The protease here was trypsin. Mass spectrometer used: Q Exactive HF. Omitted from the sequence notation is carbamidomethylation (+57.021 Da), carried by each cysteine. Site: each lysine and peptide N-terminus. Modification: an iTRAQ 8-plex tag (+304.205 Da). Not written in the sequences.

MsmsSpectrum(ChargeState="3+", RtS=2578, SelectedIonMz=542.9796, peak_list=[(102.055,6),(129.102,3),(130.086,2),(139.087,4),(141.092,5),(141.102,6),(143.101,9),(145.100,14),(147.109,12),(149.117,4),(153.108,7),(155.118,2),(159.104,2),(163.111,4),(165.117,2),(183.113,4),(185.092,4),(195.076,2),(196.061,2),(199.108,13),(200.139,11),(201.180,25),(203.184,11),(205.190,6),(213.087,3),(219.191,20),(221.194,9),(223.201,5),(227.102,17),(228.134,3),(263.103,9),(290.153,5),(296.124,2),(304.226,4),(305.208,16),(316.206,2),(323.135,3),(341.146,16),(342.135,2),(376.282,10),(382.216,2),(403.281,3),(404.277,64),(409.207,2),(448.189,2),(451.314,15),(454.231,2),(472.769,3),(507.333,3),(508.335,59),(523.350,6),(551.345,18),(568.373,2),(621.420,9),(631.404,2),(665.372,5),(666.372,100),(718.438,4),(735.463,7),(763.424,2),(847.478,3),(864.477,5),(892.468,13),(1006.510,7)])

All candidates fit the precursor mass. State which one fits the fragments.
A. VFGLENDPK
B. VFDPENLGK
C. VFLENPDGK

B

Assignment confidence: firm, 99%
What each peak is: 102.06 (imm E); 185.09 (DP-CO internal); 199.11 (PE-CO internal); 200.14 (NL-CO internal); 213.09 (DP internal); 227.10 (PE internal); 228.13 (NL internal); 263.10 (FD internal); 305.21 (tag ion); 323.14 (PEN-H2O internal); 341.15 (PEN internal); 376.28 (a_1+); 404.28 (b_1+); 451.31 (y_1+); 472.77 (y_6-NH3++); 508.34 (y_2+); 523.35 (a_2+); 551.35 (b_2+); 621.42 (y_3+); 666.37 (b_3+); 718.44 (y_4-NH3+); 735.46 (y_4+); 763.42 (b_4+); 847.48 (y_5-NH3+); 864.48 (a_5+); 892.47 (b_5+); 1006.51 (b_6+)